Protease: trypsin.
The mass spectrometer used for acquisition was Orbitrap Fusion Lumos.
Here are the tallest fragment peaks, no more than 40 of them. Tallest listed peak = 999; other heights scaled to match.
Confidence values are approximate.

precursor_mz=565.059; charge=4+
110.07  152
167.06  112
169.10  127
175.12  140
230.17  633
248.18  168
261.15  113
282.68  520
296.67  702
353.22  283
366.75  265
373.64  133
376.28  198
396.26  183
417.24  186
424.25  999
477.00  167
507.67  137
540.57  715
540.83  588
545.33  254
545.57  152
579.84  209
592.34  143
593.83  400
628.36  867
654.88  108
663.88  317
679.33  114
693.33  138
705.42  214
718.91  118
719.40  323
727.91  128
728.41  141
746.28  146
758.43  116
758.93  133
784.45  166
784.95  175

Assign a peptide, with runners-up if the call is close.
(tmt)-GHPALQAPS(ph)LEDVTK(tmt)R
Posterior probability: 95%

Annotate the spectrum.
- H immonium, 110.07
- PA internal, 169.10
- y1, 175.12
- whole tag, 230.17
- b3^2, 261.15
- b4^2, 296.67
- b5^2, 353.22
- y4^2, 366.75
- a2, 396.26
- b6^2, 417.24
- b2, 424.25
- y7^2, 545.33
- y8-H3PO4^2, 579.84
- b4, 592.34
- y9-H3PO4^2, 628.36
- y10-H3PO4^2, 663.88
- b5, 705.42
- y11-H3PO4^2, 727.91
- y11-H3PO4^2+i, 728.41
- y12-H3PO4^2, 784.45
- y12-H3PO4^2+i, 784.95

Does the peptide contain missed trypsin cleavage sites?
Uncut after K15; total 1.

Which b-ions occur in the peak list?
b2, b3, b4, b5 and b6.

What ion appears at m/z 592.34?
m/z 592.34 represents b4, namely the first 4 residues (GHPA), charge 1+.

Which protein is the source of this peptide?
Rho guanine nucleotide exchange factor 17 (Arhgef17, Q80U35), residues 986 to 1001.